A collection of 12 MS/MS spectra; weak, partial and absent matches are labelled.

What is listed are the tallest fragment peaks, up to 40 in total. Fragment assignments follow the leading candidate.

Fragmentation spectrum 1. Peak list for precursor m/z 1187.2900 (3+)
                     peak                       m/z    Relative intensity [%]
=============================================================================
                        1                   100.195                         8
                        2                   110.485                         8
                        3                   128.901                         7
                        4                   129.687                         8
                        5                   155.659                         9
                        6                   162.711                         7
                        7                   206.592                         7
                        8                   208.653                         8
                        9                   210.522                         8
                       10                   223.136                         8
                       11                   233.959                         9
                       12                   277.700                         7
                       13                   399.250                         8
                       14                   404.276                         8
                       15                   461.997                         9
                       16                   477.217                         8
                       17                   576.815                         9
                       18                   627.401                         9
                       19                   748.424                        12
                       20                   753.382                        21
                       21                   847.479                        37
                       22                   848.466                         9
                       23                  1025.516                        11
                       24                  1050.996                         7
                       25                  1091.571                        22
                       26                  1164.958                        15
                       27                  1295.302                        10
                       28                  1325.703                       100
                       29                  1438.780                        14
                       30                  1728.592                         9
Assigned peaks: 1325.703 = y12, 1438.780 = y13, 404.276 = b1, 748.424 = b5, 847.479 = b6, 1091.571 = b8
Putative peptide: (itraq8)-VTGADVPM(ox)PYATVLENAALPQLEDVVAAVER isolated at M+1 (0.50); (itraq8)-VTGADVPM(ox)PYATVLEN(deam)AALPQLEDVVAAVER (0.10)
Measured neutral mass: 3558.848 Da (M+1 peak)

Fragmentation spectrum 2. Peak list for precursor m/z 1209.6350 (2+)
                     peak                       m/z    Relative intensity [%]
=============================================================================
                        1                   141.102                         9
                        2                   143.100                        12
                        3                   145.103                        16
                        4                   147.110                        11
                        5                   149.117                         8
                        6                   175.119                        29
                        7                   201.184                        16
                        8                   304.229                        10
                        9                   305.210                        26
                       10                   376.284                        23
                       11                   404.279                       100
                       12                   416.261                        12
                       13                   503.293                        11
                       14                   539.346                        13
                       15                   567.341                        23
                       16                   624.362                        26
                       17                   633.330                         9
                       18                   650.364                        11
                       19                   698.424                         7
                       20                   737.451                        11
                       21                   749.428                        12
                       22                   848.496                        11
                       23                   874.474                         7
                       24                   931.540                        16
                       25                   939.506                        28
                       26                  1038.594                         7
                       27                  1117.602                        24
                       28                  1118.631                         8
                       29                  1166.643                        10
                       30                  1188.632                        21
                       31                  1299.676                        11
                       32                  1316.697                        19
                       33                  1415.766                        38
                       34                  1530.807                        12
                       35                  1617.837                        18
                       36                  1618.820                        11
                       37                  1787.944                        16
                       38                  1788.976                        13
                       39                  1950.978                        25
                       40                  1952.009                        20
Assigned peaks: 175.119 = y1, 416.261 = y4, 503.293 = y5, 650.364 = y6, 749.428 = y7, 848.496 = y8, 404.279 = b1, 567.341 = b2, 624.362 = b3, 737.451 = b4, 939.506 = b6, 1038.594 = b7, 1166.643 = b8, 633.330 = y6-NH3, 931.540 = y9-CH4SO, 1117.602 = y11-CH4SO, 1188.632 = y12-CH4SO, 1316.697 = y13-CH4SO, 1415.766 = y14-CH4SO, 1950.978 = y19-CH4SO, 376.284 = a1, 539.346 = a2, 305.210 = whole tag
Putative peptide: (itraq8)-VYGLSN(deam)VQAGEM(ox)VVFSAGLR (0.95)
Share of listed intensity explained: 71% | Measured neutral mass: 2417.255 Da

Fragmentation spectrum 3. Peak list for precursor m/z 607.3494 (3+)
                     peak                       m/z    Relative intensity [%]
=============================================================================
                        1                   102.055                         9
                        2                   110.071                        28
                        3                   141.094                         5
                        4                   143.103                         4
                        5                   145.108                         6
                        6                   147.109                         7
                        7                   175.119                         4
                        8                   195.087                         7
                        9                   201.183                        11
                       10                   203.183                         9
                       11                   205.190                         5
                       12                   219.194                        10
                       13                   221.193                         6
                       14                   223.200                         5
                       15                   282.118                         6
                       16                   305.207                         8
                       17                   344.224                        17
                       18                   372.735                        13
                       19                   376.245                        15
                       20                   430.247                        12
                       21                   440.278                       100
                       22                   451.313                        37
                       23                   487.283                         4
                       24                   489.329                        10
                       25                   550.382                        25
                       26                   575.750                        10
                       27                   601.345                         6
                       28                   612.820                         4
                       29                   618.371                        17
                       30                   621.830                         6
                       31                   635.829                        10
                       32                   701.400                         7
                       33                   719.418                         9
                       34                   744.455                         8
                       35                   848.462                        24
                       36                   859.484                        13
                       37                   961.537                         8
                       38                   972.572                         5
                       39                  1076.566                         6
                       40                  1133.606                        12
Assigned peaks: 451.313 = y1, 550.382 = y2, 344.224 = y3++, 744.455 = y4, 372.735 = y4++, 859.484 = y5, 430.247 = y5++, 972.572 = y6, 376.245 = b1, 489.329 = b2, 618.371 = b3, 719.418 = b4, 848.462 = b5, 961.537 = b6, 1076.566 = b7, 1133.606 = b8, 635.829 = b9++, 701.400 = b4-H2O, 601.345 = p-H2O+++, 195.087 = GH internal, 102.055 = imm E, 110.071 = imm H
Putative peptide: (itraq8)-ALETELN(deam)GHVK(itraq8) (0.99)
Share of listed intensity explained: 59% | Measured neutral mass: 1819.026 Da

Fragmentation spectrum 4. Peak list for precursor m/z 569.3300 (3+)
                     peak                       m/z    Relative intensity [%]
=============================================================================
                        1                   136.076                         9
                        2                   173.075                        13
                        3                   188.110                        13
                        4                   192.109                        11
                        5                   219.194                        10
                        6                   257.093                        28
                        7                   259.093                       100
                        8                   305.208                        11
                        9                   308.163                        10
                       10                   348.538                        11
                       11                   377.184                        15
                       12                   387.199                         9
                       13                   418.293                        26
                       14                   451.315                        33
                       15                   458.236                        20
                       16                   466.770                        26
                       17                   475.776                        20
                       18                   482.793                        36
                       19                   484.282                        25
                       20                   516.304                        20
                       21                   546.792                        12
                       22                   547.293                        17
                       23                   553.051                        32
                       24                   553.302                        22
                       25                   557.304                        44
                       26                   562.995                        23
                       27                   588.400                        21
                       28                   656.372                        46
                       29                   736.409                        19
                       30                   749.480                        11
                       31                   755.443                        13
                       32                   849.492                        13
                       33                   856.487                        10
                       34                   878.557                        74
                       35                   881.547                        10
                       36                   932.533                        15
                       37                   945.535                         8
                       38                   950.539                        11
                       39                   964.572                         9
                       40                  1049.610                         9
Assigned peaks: 387.199 = y3, 458.236 = y4, 557.304 = y5, 656.372 = y6, 755.443 = y7, 856.487 = y8, 736.409 = b5, 849.492 = b6, 950.539 = b7, 1049.610 = b8, 932.533 = b7-H2O, 562.995 = p-H2O+++
Putative peptide: (itraq8)-SSLSGLTVVVAPDR isolated at M+1 (0.99)
Share of listed intensity explained: 27% | Measured neutral mass: 1704.968 Da (M+1 peak)

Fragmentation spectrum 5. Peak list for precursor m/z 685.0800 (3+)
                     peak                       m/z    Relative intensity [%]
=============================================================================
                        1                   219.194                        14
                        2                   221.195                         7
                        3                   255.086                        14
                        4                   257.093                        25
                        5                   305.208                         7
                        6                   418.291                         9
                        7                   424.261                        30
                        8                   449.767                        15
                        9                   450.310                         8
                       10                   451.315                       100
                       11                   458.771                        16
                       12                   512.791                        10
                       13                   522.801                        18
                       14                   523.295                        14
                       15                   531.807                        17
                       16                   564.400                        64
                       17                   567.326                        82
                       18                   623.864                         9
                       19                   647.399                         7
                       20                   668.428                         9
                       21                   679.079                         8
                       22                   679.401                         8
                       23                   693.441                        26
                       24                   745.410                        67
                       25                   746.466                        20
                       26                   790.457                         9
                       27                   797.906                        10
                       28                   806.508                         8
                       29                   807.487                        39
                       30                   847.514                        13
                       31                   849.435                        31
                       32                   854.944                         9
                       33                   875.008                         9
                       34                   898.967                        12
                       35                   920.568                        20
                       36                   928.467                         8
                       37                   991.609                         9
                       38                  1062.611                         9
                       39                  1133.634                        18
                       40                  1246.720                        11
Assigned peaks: 451.315 = y1, 564.400 = y2, 693.441 = y3, 807.487 = y4, 920.568 = y5, 991.609 = y6, 647.399 = b4, 746.466 = b5, 847.514 = b6, 1062.611 = b8, 1133.634 = b9, 1246.720 = b10, 790.457 = y4-NH3, 679.401 = p-NH3+++
Putative peptide: (itraq8)-AIASVTSQALNQ(deam)IK(itraq8) (0.99)
Share of listed intensity explained: 43% | Measured neutral mass: 2052.218 Da

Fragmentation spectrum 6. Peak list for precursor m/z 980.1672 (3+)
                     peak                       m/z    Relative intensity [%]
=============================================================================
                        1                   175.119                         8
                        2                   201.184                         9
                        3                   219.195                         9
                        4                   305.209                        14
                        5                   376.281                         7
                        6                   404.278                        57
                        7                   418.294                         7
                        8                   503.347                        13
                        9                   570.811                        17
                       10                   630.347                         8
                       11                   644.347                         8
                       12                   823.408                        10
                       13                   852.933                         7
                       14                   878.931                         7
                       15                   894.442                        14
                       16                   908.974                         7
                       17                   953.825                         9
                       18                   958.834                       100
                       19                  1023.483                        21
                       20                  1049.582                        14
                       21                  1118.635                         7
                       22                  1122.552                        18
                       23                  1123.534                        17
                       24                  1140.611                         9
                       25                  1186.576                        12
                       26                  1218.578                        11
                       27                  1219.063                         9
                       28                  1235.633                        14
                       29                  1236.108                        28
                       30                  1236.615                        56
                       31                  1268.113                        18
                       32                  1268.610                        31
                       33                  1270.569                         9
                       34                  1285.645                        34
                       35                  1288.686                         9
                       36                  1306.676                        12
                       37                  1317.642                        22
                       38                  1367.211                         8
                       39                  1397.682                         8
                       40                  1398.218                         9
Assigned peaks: 175.119 = y1, 823.408 = y7, 894.442 = y8, 1023.483 = y9, 1122.552 = y10, 1235.633 = y11, 1306.676 = y12, 1218.578 = y22++, 1268.113 = y23++, 404.278 = b1, 503.347 = b2, 1140.611 = b8, 1186.576 = y22-CH4SO++, 1236.108 = y23-CH4SO++, 376.281 = a1, 958.834 = p-CH4SO+++, 1236.615 = y23-CH4SO++ iso1, 1268.610 = y23++ iso1
Putative peptide: (itraq8)-VVNTATVEFPM(ox)TALVEAYQVGNSR with a sodium ion in place of a proton (+21.982 Da) (unlocalised) (0.40)
Measured neutral mass: 2937.480 Da

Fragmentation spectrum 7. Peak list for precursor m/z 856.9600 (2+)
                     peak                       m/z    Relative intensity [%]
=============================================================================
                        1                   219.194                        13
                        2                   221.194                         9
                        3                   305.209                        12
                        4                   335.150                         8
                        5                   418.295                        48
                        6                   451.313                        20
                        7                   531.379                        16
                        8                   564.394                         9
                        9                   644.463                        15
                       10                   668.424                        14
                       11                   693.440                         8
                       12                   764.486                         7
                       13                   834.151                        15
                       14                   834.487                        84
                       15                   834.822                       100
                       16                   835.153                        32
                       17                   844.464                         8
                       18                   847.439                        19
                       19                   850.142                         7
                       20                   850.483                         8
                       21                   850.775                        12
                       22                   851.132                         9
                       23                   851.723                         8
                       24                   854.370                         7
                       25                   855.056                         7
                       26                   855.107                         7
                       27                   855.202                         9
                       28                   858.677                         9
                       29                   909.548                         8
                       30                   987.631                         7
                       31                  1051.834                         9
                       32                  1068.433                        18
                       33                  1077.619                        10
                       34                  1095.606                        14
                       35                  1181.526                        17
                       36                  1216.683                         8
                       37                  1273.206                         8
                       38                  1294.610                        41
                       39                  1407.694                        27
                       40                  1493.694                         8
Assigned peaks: 335.150 = y2, 1068.433 = y8, 1181.526 = y9, 1294.610 = y10, 418.295 = b1, 531.379 = b2, 644.463 = b3, 987.631 = b6, 847.439 = p-H2O++, 305.209 = whole tag
Putative peptide: (itraq8)-ILITLEC(cam)TEC(cam)R isolated at M+1 (0.99)
Share of listed intensity explained: 29% | Measured neutral mass: 1711.905 Da (M+1 peak)

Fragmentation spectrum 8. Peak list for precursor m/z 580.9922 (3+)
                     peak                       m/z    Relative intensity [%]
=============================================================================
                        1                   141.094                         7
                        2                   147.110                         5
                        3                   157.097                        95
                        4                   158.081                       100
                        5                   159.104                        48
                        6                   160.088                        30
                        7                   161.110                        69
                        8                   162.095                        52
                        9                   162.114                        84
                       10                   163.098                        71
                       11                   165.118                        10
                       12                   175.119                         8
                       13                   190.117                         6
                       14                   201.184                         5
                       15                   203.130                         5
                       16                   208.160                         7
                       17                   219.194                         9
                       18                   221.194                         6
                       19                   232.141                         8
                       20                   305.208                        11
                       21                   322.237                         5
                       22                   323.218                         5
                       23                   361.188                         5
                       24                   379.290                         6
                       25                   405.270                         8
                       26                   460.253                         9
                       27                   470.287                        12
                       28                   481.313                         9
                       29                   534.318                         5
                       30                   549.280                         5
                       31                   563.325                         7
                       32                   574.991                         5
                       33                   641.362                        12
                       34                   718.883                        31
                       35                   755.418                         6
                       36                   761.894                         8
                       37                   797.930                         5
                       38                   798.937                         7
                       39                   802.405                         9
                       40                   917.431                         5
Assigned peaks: 175.119 = y1, 232.141 = y2, 361.188 = y3, 460.253 = y4, 802.405 = y7, 917.431 = y8, 470.287 = b3++, 534.318 = b4++, 641.362 = b6++, 755.418 = b8++, 574.991 = p-H2O+++
Putative peptide: (itraq8)-SK(itraq8)DQVDVEGR (0.90)
Share of listed intensity explained: 10% | Measured neutral mass: 1739.955 Da

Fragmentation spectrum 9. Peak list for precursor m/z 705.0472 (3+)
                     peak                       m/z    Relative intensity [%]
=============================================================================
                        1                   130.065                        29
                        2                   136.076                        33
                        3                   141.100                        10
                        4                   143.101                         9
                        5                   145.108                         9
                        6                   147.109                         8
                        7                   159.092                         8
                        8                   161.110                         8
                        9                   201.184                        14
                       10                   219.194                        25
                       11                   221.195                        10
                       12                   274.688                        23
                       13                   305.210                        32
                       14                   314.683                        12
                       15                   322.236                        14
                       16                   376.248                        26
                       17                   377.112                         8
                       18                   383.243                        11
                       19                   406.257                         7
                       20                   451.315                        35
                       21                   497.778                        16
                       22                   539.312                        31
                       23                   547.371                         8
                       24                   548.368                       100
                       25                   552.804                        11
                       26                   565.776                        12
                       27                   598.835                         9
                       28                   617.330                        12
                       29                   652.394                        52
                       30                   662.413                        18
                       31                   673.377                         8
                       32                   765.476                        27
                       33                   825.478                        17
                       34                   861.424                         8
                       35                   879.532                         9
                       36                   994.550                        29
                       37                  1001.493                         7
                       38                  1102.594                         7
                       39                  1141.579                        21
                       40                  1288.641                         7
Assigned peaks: 451.315 = y1, 548.368 = y2, 274.688 = y2++, 662.413 = y3, 825.478 = y4, 376.248 = b1, 539.312 = b2, 652.394 = b3, 765.476 = b4, 879.532 = b5, 994.550 = b6, 1141.579 = b7, 1288.641 = b8, 377.112 = NN(deam)M(ox) internal, 136.076 = imm Y, 305.210 = whole tag
Putative peptide: (itraq8)-AYLLNN(deam)M(ox)FYNPK(itraq8) (0.95)
Share of listed intensity explained: 63% | Measured neutral mass: 2112.120 Da

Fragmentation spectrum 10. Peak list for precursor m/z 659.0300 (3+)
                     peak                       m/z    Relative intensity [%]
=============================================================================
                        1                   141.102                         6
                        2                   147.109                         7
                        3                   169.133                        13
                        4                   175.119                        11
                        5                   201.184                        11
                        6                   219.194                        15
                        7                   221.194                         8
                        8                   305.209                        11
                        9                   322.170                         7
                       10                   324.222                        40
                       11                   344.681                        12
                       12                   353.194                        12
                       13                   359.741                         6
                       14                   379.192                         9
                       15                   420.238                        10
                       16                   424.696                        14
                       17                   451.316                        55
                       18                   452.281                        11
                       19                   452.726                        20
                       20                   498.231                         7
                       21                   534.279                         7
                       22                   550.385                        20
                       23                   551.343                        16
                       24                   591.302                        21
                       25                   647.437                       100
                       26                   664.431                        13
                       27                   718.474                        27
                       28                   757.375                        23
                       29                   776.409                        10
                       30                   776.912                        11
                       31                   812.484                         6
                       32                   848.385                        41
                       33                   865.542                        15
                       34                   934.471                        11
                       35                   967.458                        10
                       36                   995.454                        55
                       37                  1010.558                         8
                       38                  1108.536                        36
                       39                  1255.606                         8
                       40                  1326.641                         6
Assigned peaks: 451.316 = y1, 550.385 = y2, 647.437 = y3, 324.222 = y3++, 718.474 = y4, 359.741 = y4++, 865.542 = y5, 420.238 = b1, 534.279 = b2, 591.302 = b3, 848.385 = b5, 995.454 = b6, 1108.536 = b7, 1255.606 = b8, 1326.641 = b9, 967.458 = a6, 305.209 = whole tag
Putative peptide: (itraq8)-DNGPC(cam)FLFAPVK(itraq8) isolated at M+2 (0.99)
Share of listed intensity explained: 64% | Measured neutral mass: 1974.068 Da (M+2 peak)

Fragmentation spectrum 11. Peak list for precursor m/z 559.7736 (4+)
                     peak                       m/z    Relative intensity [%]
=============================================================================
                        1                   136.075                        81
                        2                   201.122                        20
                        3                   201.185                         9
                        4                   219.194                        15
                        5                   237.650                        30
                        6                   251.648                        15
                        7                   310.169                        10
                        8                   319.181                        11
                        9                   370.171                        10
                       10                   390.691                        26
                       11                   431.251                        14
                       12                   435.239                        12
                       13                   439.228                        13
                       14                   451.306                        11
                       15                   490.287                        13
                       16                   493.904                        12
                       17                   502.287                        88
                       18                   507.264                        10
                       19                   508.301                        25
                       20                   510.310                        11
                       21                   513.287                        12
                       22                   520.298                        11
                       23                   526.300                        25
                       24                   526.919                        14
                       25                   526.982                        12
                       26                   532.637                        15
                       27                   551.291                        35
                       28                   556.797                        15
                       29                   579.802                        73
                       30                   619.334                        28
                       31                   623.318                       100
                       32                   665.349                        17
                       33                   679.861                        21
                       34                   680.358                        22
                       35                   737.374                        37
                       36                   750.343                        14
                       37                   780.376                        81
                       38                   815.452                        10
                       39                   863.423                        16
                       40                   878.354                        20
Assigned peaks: 370.171 = y3, 551.291 = y7++, 579.802 = y8++, 623.318 = y9++, 679.861 = y10++, 737.374 = y11++, 878.354 = b5, 431.251 = b2-H3PO4, 502.287 = b3-H3PO4, 665.349 = b4-H3PO4, 780.376 = b5-H3PO4, 201.122 = LS internal, 136.075 = imm Y, 680.358 = y10++ iso1
Putative peptide: (itraq8)-GS(ph)AYDLSGPSK(itraq8)DHVD (0.99)
Share of listed intensity explained: 61% | Measured neutral mass: 2235.065 Da

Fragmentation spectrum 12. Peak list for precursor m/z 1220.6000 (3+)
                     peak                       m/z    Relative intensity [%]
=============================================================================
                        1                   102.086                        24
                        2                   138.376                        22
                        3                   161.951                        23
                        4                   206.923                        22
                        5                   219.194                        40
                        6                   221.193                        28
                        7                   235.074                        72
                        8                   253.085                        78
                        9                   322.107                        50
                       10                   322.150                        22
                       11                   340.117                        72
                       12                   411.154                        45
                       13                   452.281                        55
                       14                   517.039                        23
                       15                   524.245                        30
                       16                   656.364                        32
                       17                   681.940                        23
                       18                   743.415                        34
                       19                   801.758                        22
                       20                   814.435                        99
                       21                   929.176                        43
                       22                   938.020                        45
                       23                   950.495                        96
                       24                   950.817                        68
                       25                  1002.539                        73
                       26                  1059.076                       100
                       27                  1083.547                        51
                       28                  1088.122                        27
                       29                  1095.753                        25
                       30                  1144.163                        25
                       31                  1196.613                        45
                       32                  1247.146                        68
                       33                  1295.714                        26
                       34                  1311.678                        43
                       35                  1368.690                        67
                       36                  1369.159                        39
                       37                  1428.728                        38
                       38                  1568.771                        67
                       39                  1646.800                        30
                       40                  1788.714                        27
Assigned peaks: 253.085 = y2, 340.117 = y3, 411.154 = y4, 524.245 = y5, 452.281 = b1, 656.364 = b3, 743.415 = b4, 814.435 = b5, 1083.547 = b8, 1196.613 = b9, 1295.714 = b10, 1247.146 = b18++, 1311.678 = b19++, 1368.690 = b20++, 1568.771 = b24++, 235.074 = y2-H2O, 322.107 = y3-H2O, 950.495 = b7-H2O
Putative peptide: (itraq8)-FGFSAPGDIVM(diox)K(itraq8)ELGMTAENLASEIASM(ox)S (0.45); (itraq8)-FGFSAPGDIVMK(itraq8)ELGM(diox)TAENLASEIASM(ox)S (0.40)
Measured neutral mass: 3658.778 Da

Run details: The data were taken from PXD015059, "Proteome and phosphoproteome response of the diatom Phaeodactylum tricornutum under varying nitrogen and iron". The sample analysed here came from Phaeodactylum tricornutum. Cleaved with trypsin. The mass spectrometer was LTQ Orbitrap Velos.